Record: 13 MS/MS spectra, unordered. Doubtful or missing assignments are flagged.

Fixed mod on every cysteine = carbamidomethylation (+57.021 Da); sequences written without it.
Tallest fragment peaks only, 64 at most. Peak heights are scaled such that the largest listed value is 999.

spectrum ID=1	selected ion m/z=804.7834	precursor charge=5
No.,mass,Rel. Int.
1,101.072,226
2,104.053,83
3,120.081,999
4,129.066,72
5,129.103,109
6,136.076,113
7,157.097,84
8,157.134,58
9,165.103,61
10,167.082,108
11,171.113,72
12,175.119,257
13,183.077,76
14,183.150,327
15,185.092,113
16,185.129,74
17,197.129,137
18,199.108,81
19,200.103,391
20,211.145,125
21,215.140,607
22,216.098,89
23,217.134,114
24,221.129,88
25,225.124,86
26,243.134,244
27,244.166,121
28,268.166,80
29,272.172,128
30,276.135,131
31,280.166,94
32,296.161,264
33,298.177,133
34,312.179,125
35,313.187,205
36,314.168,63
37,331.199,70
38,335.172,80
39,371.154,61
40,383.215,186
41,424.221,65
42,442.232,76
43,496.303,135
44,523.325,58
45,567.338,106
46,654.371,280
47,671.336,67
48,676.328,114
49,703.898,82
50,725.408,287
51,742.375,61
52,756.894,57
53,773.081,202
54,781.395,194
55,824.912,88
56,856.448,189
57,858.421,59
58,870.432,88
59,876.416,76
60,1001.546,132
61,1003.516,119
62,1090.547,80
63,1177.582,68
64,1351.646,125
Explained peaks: 175.119 is y1 +R | 312.179 is y2 +H | 383.215 is y3 +A | 496.303 is y4 +L | 567.338 is y5 +A | 654.371 is y6 +S | 725.408 is y7 +A | 856.448 is y8 +M | 1003.516 is y9 +F | 1090.547 is y10 +S | 1177.582 is y11 +S | 1351.646 is y13 +SS | 676.328 is y13 2+ | 781.395 is y15 2+ +PI | 824.912 is y16 2+ +S | 243.134 is b2 +EI | 314.168 is b3 +A | 442.232 is b4 +Q | 225.124 is b2-H2O | 296.161 is b3-H2O | 424.221 is b4-H2O | 215.140 is a2 | 157.097 is PS-CO internal | 157.134 is IA-CO internal | 167.082 is PS-H2O internal | 171.113 is PT-CO internal | 183.150 is PI-CO internal | 185.092 is PS internal | 185.129 is IA internal | 199.108 is PT internal | 200.103 is AQ internal | 211.145 is PI internal | 216.098 is QS internal | 276.135 is QF internal | 280.166 is SPI-H2O internal | 298.177 is SPI internal | 313.187 is IAQ internal | 371.154 is PTGD internal | 101.072 is immonium Q | 104.053 is immonium M | 120.081 is immonium F
Candidates, best first: {"EIAQPTGDKTAAQFSVS[+79.9663]PSTFQSPISSSSFMASALAHR": "tentative", "EIAQPTGDKTAAQFS[+79.9663]VSPSTFQSPISSSSFMASALAHR": "speculative", "EIAQPTGDKTAAQFSVSPS[+79.9663]TFQSPISSSSFMASALAHR": "speculative", "EIAQPTGDKT[+79.9663]AAQFSVSPSTFQSPISSSSFMASALAHR": "speculative"}
Positional isomers that this scan does not fully resolve.
Observed mass: 4018.881 Da

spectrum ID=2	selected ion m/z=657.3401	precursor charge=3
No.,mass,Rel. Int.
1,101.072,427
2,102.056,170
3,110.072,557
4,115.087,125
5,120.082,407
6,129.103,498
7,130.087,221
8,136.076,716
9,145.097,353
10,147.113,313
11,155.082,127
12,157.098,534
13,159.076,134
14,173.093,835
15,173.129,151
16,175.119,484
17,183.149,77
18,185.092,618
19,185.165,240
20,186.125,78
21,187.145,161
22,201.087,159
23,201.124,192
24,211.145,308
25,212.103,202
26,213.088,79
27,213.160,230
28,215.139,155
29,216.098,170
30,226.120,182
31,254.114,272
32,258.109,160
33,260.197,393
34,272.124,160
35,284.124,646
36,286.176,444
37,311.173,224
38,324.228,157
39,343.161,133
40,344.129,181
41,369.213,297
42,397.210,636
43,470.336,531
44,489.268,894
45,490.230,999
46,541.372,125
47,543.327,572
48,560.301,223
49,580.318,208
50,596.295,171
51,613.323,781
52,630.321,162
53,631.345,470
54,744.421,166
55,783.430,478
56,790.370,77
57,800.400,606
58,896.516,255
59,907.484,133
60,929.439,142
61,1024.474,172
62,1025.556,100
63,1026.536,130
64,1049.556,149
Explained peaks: 147.113 is y1 +K | 489.268 is y5 | 560.301 is y6 +A | 631.345 is y7 +A | 744.421 is y8 +I | 907.484 is y9 +Y | 1049.556 is y11 +AA | 185.092 is b2 +SP | 272.124 is b3 +S | 129.103 is y1-H2O | 130.087 is y1-NH3 | 201.124 is y2-NH3 | 613.323 is y7-H2O | 254.114 is b3-H2O | 157.098 is a2 | 343.161 is APSS internal | 110.072 is immonium H | 136.076 is immonium Y
Candidates, best first: {"SPSLVDNHAAAYIAAPSSAK": "good"}
Modifications: none
Protein: Arginase (aga-1, P33280)
Observed mass: 1968.998 Da

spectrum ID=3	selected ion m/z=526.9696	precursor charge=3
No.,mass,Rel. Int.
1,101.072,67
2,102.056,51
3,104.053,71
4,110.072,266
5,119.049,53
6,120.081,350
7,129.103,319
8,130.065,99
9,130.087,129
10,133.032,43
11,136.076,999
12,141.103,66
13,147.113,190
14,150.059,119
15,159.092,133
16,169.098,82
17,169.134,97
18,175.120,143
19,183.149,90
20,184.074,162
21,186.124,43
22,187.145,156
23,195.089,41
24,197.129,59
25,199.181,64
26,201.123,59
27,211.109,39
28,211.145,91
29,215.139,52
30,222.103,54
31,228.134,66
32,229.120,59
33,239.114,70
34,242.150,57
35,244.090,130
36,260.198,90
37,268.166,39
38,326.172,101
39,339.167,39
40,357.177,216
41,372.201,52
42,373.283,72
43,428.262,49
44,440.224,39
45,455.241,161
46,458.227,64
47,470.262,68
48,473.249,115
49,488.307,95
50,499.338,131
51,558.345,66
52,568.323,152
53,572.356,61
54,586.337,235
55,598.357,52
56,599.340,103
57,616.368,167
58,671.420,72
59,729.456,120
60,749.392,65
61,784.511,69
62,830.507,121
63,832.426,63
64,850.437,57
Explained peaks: 147.113 is y1 +K | 260.198 is y2 +L | 373.283 is y3 +L | 187.145 is y3 2+ | 488.307 is y4 +D | 616.368 is y5 +Q | 729.456 is y6 +I | 830.507 is y7 +T | 186.124 is b2 +KG | 372.201 is b3 +W | 473.249 is b4 +T | 586.337 is b5 +I | 749.392 is b6 +Y | 850.437 is b7 +T | 129.103 is y1-H2O | 130.087 is y1-NH3 | 598.357 is y5-H2O | 599.340 is y5-NH3 | 169.098 is b2-NH3 | 455.241 is b4-H2O | 568.323 is b5-H2O | 832.426 is b7-H2O | 558.345 is a5 | 197.129 is TI-H2O internal | 201.123 is DL-CO internal | 215.139 is TI internal | 229.120 is DL internal | 242.150 is IQ internal | 357.177 is IQD internal | 458.227 is TIQD internal | 470.262 is IQDL internal | 101.072 is immonium Q | 136.076 is immonium Y | 159.092 is immonium W
Candidates, best first: {"KGWTIYTIQDLLK": "firm"}
Modifications: none
Protein: Paired amphipathic helix protein Sin3a (NCU02578, V5IRH1)
Observed mass: 1577.887 Da

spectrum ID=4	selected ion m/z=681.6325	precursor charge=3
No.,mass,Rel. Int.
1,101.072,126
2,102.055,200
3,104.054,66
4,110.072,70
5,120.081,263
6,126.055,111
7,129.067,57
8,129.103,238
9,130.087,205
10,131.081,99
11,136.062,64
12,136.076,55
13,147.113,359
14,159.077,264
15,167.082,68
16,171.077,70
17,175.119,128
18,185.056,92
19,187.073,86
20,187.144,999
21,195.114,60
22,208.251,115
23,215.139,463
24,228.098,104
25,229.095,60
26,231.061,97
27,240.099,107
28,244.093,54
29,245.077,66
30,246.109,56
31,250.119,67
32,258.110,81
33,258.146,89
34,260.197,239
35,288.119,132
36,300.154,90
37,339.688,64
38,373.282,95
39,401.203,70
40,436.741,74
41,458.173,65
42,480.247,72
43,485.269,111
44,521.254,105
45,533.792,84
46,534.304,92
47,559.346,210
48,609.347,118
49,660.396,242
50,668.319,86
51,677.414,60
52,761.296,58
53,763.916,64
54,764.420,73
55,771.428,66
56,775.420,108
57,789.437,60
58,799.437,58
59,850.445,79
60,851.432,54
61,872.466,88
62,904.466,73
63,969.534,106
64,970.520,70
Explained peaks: 147.113 is y1 +K | 260.197 is y2 +L | 373.282 is y3 +I | 187.144 is y3 2+ | 559.346 is y5 +GE | 660.396 is y6 +T | 789.437 is y7 +E | 904.466 is y8 +D | 215.139 is b2 +TL | 129.103 is y1-H2O | 130.087 is y1-NH3 | 771.428 is y7-H2O | 288.119 is ETG internal | 300.154 is GEI internal | 401.203 is TGEI internal | 102.055 is immonium E
Candidates, best first: {"TLINNDS[+79.9663]ADDDETGEILK": "good"}
Modifications: phosphorylation on S7
Protein: RNA binding protein (NCU00556, Q7SF93)
Observed mass: 2041.876 Da

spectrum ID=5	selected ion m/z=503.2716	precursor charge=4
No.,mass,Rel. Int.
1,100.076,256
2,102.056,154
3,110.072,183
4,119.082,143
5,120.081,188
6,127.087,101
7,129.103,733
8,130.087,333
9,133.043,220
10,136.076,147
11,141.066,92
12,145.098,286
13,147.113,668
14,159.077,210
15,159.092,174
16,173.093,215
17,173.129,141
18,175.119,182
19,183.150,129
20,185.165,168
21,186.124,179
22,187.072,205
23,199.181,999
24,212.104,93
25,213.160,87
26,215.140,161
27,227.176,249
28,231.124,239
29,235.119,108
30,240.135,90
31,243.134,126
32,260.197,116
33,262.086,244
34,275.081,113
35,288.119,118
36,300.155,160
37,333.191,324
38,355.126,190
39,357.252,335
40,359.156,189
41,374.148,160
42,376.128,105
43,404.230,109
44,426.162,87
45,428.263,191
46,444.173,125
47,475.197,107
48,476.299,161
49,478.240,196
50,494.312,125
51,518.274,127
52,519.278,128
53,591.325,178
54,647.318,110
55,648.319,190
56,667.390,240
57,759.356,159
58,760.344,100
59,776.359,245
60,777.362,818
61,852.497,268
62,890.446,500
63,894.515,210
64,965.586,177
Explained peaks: 147.113 is y1 +K | 260.197 is y2 +L | 357.252 is y3 +P | 494.312 is y4 +H | 852.497 is y7 +TEK | 965.586 is y8 +I | 173.093 is b2 +AT | 359.156 is b4 +GE | 129.103 is y1-H2O | 130.087 is y1-NH3 | 476.299 is y4-H2O | 212.104 is b3-H2O | 145.098 is a2 | 288.119 is TGE internal | 300.155 is GEI internal | 374.148 is CNV internal | 376.128 is TCN internal | 475.197 is VTCN internal | 102.056 is immonium E | 110.072 is immonium H | 133.043 is immonium C(cam)
Candidates, best first: {"ATGEIVTCNVITEKHPLK": "good"}
Modifications: only the fixed ones
Protein: 60S ribosomal protein L20 (NCU08389, V5IQT8)
Observed mass: 2009.057 Da

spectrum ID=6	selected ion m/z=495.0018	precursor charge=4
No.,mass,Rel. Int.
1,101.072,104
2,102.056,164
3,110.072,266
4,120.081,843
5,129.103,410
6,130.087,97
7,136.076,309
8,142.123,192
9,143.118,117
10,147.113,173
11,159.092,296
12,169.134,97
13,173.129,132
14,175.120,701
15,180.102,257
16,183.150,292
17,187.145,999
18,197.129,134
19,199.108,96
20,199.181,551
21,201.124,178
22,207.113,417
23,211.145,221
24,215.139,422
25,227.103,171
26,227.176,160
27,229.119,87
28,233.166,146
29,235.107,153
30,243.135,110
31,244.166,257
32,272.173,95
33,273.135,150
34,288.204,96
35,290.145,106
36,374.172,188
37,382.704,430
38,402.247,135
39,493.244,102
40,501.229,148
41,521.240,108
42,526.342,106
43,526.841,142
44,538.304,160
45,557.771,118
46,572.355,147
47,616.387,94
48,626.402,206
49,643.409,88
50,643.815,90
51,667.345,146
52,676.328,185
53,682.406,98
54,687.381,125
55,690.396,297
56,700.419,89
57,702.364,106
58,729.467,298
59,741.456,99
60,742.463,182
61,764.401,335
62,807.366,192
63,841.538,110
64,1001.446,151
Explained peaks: 175.120 is y1 +R | 290.145 is y2 +D | 676.328 is y5 +KEE | 807.366 is y6 +M | 1001.446 is y8 +GH | 501.229 is y8 2+ | 557.771 is y9 2+ +L | 643.815 is y11 2+ +AT | 215.139 is b2 +LT | 197.129 is b2-H2O | 187.145 is a2 | 102.056 is immonium E | 110.072 is immonium H | 120.081 is immonium F
Candidates, best first: {"LTSFLEATLGHMKEEDR": "firm"}
Modifications: none
Protein: Kynureninase 2 (kyn-2, Q7RXY2)
Observed mass: 1975.978 Da

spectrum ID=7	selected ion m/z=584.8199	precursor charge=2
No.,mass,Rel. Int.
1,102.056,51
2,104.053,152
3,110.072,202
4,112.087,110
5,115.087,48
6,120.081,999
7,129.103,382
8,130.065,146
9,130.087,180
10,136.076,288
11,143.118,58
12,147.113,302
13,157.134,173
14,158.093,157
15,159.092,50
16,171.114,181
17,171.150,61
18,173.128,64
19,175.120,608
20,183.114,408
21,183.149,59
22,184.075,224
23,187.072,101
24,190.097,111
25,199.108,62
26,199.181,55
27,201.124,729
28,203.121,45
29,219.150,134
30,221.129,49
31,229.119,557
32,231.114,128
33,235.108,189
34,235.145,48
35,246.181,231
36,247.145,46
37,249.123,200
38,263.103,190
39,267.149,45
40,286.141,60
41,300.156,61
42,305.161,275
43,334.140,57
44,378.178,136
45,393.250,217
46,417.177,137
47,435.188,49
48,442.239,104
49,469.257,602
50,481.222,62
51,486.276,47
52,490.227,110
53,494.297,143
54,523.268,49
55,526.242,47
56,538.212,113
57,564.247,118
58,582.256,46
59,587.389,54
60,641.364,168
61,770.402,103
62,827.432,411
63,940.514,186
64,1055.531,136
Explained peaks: 147.113 is y1 +K | 246.181 is y2 +V | 393.250 is y3 +F | 494.297 is y4 +T | 641.364 is y5 +F | 770.402 is y6 +E | 827.432 is y7 +G | 940.514 is y8 +L | 1055.531 is y9 +D | 229.119 is b2 +LD | 129.103 is y1-H2O | 130.087 is y1-NH3 | 201.124 is a2 | 286.141 is DLG internal | 300.156 is LGE internal | 334.140 is GEF internal | 435.188 is GEFT internal | 102.056 is immonium E | 120.081 is immonium F
Candidates, best first: {"LDLGEFTFVK": "good"}
Modifications: none
Protein: 5'-deoxynucleotidase (NCU04470, Q7RYD7)
Observed mass: 1167.625 Da

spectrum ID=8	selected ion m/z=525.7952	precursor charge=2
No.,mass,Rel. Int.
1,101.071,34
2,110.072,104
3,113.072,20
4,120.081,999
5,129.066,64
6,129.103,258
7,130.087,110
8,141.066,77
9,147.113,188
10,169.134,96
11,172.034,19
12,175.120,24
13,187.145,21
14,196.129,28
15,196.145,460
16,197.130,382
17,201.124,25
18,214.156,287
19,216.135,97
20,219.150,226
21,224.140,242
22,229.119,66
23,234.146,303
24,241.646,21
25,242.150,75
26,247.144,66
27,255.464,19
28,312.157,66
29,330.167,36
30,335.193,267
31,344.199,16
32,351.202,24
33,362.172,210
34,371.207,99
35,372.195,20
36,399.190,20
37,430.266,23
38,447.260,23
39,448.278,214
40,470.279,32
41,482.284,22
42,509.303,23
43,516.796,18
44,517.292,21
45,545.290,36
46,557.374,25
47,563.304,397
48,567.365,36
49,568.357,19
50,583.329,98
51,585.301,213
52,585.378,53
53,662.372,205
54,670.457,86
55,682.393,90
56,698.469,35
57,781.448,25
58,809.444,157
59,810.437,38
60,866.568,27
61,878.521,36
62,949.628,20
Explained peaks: 147.113 is y1 +K | 234.146 is y2 +S | 335.193 is y3 +T | 448.278 is y4 +L | 563.304 is y5 +D | 662.372 is y6 +V | 809.444 is y7 +F | 242.150 is b2 +QL | 129.103 is y1-H2O | 130.087 is y1-NH3 | 216.135 is y2-H2O | 430.266 is y4-H2O | 545.290 is y5-H2O | 224.140 is b2-H2O | 371.207 is b3-H2O | 372.195 is b3-NH3 | 470.279 is b4-H2O | 585.301 is b5-H2O | 101.071 is a1 | 214.156 is a2 | 516.796 is p-H2O 2+ | 201.124 is DL-CO internal | 219.150 is FV-CO internal | 229.119 is DL internal | 247.144 is FV internal | 312.157 is DLT-H2O internal | 330.167 is DLT internal | 362.172 is FVD internal | 120.081 is immonium F
Candidates, best first: {"QLFVDLTSK": "firm"}
Modifications: none
Protein: Phospho-2-dehydro-3-deoxyheptonate aldolase (aro-7, Q7SCQ0)
Observed mass: 1049.576 Da

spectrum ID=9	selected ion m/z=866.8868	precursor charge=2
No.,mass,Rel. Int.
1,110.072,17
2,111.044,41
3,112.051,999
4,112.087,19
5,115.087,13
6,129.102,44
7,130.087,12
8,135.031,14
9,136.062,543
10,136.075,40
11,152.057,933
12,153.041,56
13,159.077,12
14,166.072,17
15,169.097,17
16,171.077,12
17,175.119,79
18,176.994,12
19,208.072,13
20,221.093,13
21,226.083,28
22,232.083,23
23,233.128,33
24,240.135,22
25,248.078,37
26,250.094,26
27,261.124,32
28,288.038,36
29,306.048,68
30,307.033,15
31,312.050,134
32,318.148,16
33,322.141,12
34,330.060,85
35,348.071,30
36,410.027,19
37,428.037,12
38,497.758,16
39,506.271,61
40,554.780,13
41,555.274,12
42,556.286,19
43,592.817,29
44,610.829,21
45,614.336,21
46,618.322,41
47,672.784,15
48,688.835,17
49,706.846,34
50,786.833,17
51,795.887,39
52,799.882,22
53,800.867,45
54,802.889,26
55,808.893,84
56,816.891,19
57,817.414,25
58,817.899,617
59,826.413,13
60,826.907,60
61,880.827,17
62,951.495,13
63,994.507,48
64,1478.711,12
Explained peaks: 175.119 is y1 +R | 618.322 is y6 | 221.093 is b2 +YG | 322.141 is b3 +T | 506.271 is y10-H3PO4 2+ | 817.899 is p-H3PO4 2+ | 112.087 is immonium R-NH3 | 136.075 is immonium Y
Candidates, best first: {"YGTSTNPAS[+79.9663]RPSTASR": "fair"}
Observed mass: 1731.759 Da

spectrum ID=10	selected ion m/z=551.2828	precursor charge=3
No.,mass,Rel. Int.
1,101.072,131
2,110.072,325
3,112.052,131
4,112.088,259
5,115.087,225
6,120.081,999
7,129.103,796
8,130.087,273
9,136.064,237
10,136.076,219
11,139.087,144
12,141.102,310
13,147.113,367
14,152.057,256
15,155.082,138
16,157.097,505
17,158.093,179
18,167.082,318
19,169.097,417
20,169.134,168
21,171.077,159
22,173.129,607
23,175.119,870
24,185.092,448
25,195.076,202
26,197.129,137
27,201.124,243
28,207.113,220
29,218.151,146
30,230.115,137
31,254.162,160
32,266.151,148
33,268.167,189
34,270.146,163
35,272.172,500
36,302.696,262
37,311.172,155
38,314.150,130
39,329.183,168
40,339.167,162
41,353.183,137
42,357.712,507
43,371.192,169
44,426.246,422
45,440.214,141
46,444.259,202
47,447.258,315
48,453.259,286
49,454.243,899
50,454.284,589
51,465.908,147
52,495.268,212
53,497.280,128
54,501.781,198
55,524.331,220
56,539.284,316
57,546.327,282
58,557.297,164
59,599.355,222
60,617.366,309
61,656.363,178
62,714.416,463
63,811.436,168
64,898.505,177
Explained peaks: 147.113 is y1 +K | 218.151 is y2 +A | 447.258 is y4 +TQ | 546.327 is y5 +V | 617.366 is y6 +A | 714.416 is y7 +P | 357.712 is y7 2+ | 898.505 is y9 +PS | 201.124 is b2 +SL | 129.103 is y1-H2O | 130.087 is y1-NH3 | 329.183 is y3-NH3 | 599.355 is y6-H2O | 270.146 is b3-H3PO4 | 371.192 is b4-H3PO4 | 557.297 is b6-H3PO4 | 656.363 is b7-H3PO4 | 173.129 is a2 | 268.167 is PAV internal | 353.183 is PSPA internal | 101.072 is immonium Q
Candidates, best first: {"SLS[+79.9663]TSVVPSPAVTQAK": "tentative", "SLSTS[+79.9663]VVPSPAVTQAK": "speculative", "S[+79.9663]LSTSVVPSPAVTQAK": "speculative", "SLST[+79.9663]SVVPSPAVTQAK": "speculative"}
Positional isomers that this scan does not fully resolve.
Protein: Bromo domain-containing protein (NCU02078, Q7SEY6)
Observed mass: 1650.827 Da

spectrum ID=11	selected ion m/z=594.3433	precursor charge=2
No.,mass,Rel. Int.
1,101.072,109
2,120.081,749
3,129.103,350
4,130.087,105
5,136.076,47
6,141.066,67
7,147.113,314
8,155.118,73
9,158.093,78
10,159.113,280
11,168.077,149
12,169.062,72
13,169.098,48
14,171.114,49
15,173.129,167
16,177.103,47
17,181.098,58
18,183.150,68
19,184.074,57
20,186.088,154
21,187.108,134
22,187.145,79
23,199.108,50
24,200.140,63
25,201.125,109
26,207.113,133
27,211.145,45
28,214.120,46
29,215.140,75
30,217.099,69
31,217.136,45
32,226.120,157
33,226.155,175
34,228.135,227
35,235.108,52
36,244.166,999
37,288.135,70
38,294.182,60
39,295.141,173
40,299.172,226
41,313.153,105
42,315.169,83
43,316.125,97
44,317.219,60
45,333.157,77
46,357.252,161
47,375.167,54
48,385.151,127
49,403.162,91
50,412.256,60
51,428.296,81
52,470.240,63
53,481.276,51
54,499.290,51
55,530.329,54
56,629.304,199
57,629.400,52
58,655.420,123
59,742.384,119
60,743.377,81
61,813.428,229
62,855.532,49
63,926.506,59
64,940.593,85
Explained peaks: 147.113 is y1 +K | 244.166 is y2 +P | 357.252 is y3 +L | 655.420 is y6 +NIA | 855.532 is y8 +SI | 186.088 is b2 +QG | 333.157 is b3 +F | 129.103 is y1-H2O | 130.087 is y1-NH3 | 226.155 is y2-H2O | 168.077 is b2-H2O | 169.062 is b2-NH3 | 403.162 is b4-NH3 | 629.304 is b6-H2O | 742.384 is b7-H2O | 743.377 is b7-NH3 | 813.428 is b8-H2O | 926.506 is b9-H2O | 101.072 is a1 | 158.093 is a2 | 173.129 is SI-CO internal | 183.150 is LP-CO internal | 200.140 is IN-CO internal | 201.125 is SI internal | 207.113 is FS-CO internal | 211.145 is LP internal | 217.099 is FS-H2O internal | 228.135 is IN internal | 235.108 is FS internal | 299.172 is NIA internal | 315.169 is SIN internal | 412.256 is INIA internal | 120.081 is immonium F
Candidates, best first: {"QGFSINIALPK": "firm"}
Modifications: none
Protein: Translocation complex component (NCU00169, Q7RXN9)
Observed mass: 1186.672 Da

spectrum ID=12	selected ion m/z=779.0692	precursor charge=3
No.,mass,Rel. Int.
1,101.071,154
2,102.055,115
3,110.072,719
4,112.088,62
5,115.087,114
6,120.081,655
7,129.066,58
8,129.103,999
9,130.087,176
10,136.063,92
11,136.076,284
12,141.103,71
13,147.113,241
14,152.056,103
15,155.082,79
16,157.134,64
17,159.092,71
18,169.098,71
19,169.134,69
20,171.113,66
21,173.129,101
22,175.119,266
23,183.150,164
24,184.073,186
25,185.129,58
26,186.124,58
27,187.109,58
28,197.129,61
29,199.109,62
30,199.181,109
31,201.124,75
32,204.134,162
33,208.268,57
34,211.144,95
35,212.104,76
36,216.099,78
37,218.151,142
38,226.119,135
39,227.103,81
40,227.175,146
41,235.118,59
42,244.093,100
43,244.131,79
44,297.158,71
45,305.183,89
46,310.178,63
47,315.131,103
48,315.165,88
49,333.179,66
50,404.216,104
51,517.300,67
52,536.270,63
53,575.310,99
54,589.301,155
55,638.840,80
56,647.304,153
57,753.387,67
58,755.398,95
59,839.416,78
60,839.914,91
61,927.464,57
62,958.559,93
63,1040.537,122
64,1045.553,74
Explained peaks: 147.113 is y1 +K | 204.134 is y2 +G | 333.179 is y3 +E | 404.216 is y4 +A | 517.300 is y5 +L | 1045.553 is y10 | 753.387 is b13 2+ | 129.103 is y1-H2O | 130.087 is y1-NH3 | 186.124 is y2-H2O | 187.109 is y2-NH3 | 315.165 is y3-H2O | 297.158 is b3-NH3 | 101.071 is immonium Q | 102.055 is immonium E | 136.076 is immonium Y | 159.092 is immonium W
Candidates, best first: {"KANEAYWADKISQEALLAEGK": "good"}
Modifications: none
Protein: 5-methyltetrahydropteroyltriglutamate--homocysteine S-methyltransferase (met-8, Q1K5P6)
Observed mass: 2334.186 Da

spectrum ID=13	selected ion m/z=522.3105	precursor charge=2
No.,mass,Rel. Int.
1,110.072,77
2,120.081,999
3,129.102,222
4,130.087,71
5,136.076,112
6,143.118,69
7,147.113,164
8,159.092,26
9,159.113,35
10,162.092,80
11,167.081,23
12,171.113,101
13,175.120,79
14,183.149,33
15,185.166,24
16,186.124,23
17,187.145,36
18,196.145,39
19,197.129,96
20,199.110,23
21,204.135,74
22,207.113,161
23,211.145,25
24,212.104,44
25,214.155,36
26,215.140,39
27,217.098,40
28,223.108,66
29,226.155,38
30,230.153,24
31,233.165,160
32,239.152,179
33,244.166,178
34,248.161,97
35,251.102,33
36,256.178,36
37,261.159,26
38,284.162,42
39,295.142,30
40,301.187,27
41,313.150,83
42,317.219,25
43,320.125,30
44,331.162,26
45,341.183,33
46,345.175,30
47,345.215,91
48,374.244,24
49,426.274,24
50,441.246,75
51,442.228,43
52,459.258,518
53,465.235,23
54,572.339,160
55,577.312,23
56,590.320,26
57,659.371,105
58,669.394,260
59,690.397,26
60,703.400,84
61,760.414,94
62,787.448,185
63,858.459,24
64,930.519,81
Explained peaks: 147.113 is y1 +K | 248.161 is y2 +T | 459.258 is y4 +PN | 572.339 is y5 +L | 659.371 is y6 +S | 760.414 is y7 +T | 930.519 is y9 +GL | 171.113 is b2 +LG | 129.102 is y1-H2O | 130.087 is y1-NH3 | 230.153 is y2-H2O | 345.175 is y3-NH3 | 441.246 is y4-H2O | 442.228 is y4-NH3 | 143.118 is a2 | 295.142 is PNT-H2O internal | 313.150 is PNT internal
Candidates, best first: {"LGLTSLPNTK": "firm"}
Modifications: none
Protein: Small ribosomal subunit protein uS8m (mrps8, Q7SHF3)
Observed mass: 1042.606 Da

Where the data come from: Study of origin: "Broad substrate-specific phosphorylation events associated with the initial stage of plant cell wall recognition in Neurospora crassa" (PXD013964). The sample comes from Neurospora crassa. Digest: trypsin. The experiment used Q Exactive as its mass spectrometer.